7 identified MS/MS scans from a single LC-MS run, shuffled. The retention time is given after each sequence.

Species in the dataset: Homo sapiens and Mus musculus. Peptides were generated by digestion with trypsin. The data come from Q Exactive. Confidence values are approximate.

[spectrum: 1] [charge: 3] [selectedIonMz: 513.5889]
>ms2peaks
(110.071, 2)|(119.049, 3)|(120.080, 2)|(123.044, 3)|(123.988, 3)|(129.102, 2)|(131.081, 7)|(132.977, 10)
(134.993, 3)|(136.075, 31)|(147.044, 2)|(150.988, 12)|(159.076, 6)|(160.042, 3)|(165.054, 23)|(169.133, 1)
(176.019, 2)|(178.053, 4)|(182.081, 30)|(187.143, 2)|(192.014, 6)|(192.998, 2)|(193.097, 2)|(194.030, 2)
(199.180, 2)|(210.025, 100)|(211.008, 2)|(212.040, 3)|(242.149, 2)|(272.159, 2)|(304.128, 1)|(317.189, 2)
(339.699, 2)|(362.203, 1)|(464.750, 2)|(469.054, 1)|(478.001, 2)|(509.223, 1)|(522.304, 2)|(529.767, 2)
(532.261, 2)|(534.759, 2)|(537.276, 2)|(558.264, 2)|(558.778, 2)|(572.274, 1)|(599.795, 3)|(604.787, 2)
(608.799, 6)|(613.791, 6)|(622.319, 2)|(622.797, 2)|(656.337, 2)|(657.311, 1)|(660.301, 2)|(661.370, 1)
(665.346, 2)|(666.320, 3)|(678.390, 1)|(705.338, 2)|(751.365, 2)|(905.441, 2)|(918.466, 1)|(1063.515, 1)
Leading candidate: SALQHEKEGYTIY, probability 99%
Fragment matches:
110.071  imm(H)
131.081  a2
136.075  imm(Y)
159.076  b2
182.081  y1
272.159  b3
537.276  b5
572.274  b10^2
613.791  b11-H2O^2
622.797  b11^2
666.320  b6
905.441  b8-H2O
Retention time: 77.8 min

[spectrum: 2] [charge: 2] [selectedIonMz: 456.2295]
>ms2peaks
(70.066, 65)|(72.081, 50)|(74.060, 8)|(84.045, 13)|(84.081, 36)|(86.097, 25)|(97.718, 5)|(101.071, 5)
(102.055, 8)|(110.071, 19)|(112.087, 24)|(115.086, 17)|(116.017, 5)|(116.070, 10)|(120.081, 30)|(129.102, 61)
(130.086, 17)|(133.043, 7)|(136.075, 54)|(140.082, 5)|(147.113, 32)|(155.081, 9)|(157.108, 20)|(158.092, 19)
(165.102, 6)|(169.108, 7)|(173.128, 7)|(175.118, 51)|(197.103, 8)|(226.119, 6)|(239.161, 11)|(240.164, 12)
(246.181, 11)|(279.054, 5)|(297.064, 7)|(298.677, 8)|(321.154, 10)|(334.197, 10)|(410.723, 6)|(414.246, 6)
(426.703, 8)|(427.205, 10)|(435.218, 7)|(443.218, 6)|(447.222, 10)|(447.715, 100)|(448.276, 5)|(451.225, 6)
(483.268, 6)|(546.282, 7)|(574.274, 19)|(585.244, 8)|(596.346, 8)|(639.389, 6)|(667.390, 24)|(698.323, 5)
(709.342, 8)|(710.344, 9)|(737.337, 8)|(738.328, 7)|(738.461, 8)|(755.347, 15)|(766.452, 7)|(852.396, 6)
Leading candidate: RGISC[Carbamidomethyl]YR, probability 99%
Fragment matches:
86.097  imm(L/I)
112.087  imm(R-NH3)
133.043  imm(C(cam))
136.075  imm(Y)
157.108  y1-H2O
158.092  y1-NH3
175.118  y1
197.103  b2-NH3
321.154  y2-NH3
414.246  b4
447.222  p-H2O^2
447.715  p-NH3^2
546.282  a5
574.274  b5
585.244  y4
698.323  y5
709.342  a6
737.337  b6
738.328  y6-NH3
755.347  y6
Retention time: 36.6 min

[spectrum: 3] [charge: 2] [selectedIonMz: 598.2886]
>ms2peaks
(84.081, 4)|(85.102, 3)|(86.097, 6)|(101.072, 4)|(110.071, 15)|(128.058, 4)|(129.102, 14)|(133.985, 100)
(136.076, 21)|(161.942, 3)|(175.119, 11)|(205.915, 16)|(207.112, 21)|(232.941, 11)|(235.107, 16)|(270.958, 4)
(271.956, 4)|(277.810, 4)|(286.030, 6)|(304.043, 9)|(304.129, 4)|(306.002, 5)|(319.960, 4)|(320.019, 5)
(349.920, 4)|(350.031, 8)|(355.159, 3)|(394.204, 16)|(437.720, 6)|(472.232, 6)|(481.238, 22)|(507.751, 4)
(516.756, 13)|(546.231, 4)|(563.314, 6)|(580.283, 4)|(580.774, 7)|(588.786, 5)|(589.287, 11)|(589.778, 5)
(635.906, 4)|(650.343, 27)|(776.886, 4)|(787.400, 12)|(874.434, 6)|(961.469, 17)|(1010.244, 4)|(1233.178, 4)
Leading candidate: YASSHSTLSSR, probability 99%
Fragment matches:
86.097  imm(L/I)
110.071  imm(H)
136.076  imm(Y)
175.119  y1
207.112  a2
235.107  b2
304.129  b3-H2O
394.204  y7^2
437.720  y8^2
472.232  y9-H2O^2
481.238  y9^2
507.751  y10-H2O^2
516.756  y10^2
546.231  b5
563.314  y5
589.287  p-H2O^2
589.778  p-NH3^2
650.343  y6
787.400  y7
874.434  y8
961.469  y9
Retention time: 28.2 min

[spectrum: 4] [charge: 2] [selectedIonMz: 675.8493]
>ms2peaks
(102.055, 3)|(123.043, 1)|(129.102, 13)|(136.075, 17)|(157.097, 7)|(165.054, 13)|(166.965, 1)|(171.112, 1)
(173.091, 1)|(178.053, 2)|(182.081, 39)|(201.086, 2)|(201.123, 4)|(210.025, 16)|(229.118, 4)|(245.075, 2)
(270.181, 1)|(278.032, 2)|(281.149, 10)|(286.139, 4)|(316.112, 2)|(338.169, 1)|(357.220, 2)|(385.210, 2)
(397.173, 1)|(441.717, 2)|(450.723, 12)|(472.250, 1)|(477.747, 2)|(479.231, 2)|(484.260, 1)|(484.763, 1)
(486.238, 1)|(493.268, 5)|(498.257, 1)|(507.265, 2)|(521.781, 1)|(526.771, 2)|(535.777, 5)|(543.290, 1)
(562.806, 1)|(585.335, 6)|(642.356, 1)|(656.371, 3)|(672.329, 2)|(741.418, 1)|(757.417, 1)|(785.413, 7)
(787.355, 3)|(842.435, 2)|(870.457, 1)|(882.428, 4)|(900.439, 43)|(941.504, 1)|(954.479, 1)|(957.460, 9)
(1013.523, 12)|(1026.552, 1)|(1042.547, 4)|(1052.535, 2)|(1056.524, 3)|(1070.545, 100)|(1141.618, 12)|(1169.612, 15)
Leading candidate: ISRVEAEDLGVY, probability 99%
Fragment matches:
102.055  imm(E)
129.102  int GV-CO
136.075  imm(Y)
157.097  int GV
171.112  int LG
173.091  int EA-CO
182.081  y1
201.086  int EA
201.123  b2
229.118  int VE
245.075  int ED
270.181  int LGV
281.149  y2
286.139  int DLG
316.112  int AED
338.169  y3
357.220  b3
385.210  int DLGV
441.717  b8-H2O^2
450.723  b8^2
472.250  int SRVE
498.257  b9-H2O^2
507.265  b9^2
526.771  b10-H2O^2
535.777  b10^2
585.335  b5
656.371  b6
757.417  a7
785.413  b7
882.428  b8-H2O
900.439  b8
1013.523  b9
1042.547  a10
1052.535  b10-H2O
1070.545  b10
1141.618  a11
1169.612  b11
Retention time: 100.0 min

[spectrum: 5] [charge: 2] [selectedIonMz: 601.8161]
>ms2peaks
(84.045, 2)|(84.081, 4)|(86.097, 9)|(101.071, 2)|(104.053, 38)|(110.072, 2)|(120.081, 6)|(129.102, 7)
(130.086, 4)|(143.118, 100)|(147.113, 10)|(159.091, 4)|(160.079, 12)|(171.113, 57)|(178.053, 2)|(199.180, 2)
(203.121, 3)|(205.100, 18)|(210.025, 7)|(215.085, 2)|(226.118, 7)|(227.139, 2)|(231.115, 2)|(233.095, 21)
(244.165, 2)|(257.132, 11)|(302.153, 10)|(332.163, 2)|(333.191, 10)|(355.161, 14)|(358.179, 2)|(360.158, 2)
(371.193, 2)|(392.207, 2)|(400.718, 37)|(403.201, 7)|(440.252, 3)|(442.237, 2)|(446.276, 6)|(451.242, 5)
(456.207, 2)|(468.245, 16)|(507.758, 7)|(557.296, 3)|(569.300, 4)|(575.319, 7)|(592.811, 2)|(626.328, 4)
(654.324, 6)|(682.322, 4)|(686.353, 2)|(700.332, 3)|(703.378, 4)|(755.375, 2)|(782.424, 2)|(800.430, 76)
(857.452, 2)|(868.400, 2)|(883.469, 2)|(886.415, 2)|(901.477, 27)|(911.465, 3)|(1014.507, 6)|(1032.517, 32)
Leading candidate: AVMTPQELWK, probability 99%
Fragment matches:
84.045  imm(E-H2O)
84.081  imm(K-NH3)
86.097  imm(L/I)
101.071  imm(Q)
104.053  imm(M)
129.102  y1-H2O
130.086  y1-NH3
143.118  a2
147.113  y1
159.091  imm(W)
171.113  b2
203.121  int VM-CO
205.100  int MT-CO
215.085  int MT-H2O
226.118  int PQ
231.115  int VM
233.095  int MT
302.153  b3
332.163  int VMT
333.191  y2
355.161  int PQE
371.193  int QEL
392.207  y6-NH3^2
400.718  y6^2
403.201  b4
442.237  y7-H2O^2
446.276  y3
451.242  y7^2
456.207  int TPQE
468.245  int PQEL
507.758  y8-H2O^2
557.296  y9-H2O^2
575.319  y4
592.811  p-H2O^2
654.324  int PQELW
686.353  y5-NH3
703.378  y5
782.424  y6-H2O
800.430  y6
883.469  y7-H2O
901.477  y7
1014.507  y8-H2O
1032.517  y8
Retention time: 110.7 min

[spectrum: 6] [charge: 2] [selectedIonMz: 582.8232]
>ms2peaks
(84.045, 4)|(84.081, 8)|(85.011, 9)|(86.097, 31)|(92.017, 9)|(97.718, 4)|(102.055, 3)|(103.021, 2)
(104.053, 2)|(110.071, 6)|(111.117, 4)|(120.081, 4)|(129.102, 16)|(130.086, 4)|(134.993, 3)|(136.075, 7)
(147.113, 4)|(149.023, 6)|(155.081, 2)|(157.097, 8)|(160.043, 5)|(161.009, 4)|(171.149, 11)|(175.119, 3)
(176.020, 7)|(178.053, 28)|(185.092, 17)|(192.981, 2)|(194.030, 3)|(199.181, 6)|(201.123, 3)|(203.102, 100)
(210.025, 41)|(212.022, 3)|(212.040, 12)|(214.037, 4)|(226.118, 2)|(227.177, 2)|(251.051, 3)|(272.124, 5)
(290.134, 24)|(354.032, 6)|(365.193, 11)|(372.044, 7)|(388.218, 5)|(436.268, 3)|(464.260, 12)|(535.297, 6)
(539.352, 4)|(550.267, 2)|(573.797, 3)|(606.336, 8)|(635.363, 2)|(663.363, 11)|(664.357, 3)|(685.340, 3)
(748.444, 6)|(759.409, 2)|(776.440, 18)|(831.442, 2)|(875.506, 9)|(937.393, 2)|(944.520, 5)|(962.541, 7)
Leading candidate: LNHVAAGLVSPS, probability 99%
Fragment matches:
86.097  imm(L/I)
110.071  imm(H)
185.092  y2-H2O
203.102  y2
272.124  y3-H2O
290.134  y3
365.193  b3
436.268  a4
464.260  b4
535.297  b5
606.336  b6
635.363  a7
663.363  b7
748.444  a8
759.409  b8-NH3
776.440  b8
875.506  b9
962.541  b10
Retention time: 75.3 min

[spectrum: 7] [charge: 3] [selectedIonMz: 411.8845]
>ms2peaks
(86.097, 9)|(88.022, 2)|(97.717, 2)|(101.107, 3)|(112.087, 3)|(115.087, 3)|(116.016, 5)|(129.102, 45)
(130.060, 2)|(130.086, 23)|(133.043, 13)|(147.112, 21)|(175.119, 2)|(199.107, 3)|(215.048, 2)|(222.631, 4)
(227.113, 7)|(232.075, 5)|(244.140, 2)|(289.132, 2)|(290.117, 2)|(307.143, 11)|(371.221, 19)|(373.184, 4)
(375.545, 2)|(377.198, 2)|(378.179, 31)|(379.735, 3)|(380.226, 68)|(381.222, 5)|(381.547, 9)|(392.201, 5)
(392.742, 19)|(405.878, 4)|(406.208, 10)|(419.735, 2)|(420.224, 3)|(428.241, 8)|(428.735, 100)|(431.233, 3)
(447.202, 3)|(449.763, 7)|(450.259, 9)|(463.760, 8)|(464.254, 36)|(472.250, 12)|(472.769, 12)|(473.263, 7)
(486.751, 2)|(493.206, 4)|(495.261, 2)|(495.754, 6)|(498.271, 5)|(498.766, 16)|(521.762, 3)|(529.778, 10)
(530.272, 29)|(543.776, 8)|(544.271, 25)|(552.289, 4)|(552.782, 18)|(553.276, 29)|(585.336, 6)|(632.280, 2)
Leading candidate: SREVIRN[Deamidated]AC[Carbamidomethyl]K, probability 99%
Fragment matches:
86.097  imm(L/I)
101.107  imm(K)
112.087  imm(R-NH3)
129.102  y1-H2O
130.086  y1-NH3
133.043  imm(C(cam))
147.112  y1
227.113  b2-NH3
232.075  int AC[Carbamidomethyl]
244.140  b2
289.132  y2-H2O
290.117  y2-NH3
307.143  y2
371.221  b6^2
373.184  b3
378.179  y3
405.878  p-H2O^3
406.208  p-NH3^3
420.224  b7-NH3^2
428.735  b7^2
431.233  y7^2
464.254  b8^2
472.250  b4
486.751  y8-H2O^2
493.206  y4
495.754  y8^2
544.271  b9^2
585.336  b5
632.280  y5-NH3
Retention time: 27.2 min